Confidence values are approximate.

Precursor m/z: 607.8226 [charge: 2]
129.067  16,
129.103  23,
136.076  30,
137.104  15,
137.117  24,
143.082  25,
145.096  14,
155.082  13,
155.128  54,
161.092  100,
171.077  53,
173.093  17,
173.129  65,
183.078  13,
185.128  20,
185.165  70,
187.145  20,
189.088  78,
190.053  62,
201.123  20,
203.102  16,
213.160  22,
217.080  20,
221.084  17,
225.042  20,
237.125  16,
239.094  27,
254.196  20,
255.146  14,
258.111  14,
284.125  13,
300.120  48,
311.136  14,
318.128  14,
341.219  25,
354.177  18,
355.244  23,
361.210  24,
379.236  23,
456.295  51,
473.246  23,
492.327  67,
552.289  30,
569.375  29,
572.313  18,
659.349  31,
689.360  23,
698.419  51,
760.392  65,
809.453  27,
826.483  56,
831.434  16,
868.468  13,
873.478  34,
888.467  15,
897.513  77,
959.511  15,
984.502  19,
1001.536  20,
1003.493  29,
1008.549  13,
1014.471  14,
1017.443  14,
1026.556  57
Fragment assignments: {"y1 +K(+8.01)": 155.128, "y2 +V": 254.196, "y3 +T": 355.244, "y4 +T": 456.295, "y5 +L": 569.375, "y6 +E": 698.419, "y7 +Q": 826.483, "y8 +A": 897.513, "y9 +E": 1026.556, "b2 +TS": 189.088, "b3 +E": 318.128, "y1-H2O": 137.117, "y7-NH3": 809.453, "y9-H2O": 1008.549, "b2-H2O": 171.077, "b3-H2O": 300.120, "a2": 161.092}
Putative IDs:
  TSEAQELTTVK(+8.01)	99%
Modified residues: a heavy SILAC label on K11 | Calculated monoisotopic mass: 1213.6281 Da | Mass error: +2.1 ppm | Cleavages seen: 9 of 10 | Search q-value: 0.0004 | Protein match: WD repeat-containing protein 17 (WDR17, Q8IZU2) | Protein positions: 792-802 | Taxon: Homo sapiens

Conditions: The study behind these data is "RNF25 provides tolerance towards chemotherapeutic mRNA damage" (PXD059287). Sample: Homo sapiens. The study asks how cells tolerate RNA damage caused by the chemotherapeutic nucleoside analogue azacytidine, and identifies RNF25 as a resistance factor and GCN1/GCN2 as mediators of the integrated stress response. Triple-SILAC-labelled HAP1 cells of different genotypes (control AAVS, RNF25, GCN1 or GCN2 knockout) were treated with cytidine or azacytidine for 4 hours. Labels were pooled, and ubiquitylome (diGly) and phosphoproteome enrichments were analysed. Recorded for this sample: strain: HAP1; material: cells; dose: 5 µM; time: 4 hours; extract: diGly (ubiquitin remnant) peptide enrichment. Cleaved with trypsin. The instrument was Q Exactive Plus, and the fragmentation method was HCD.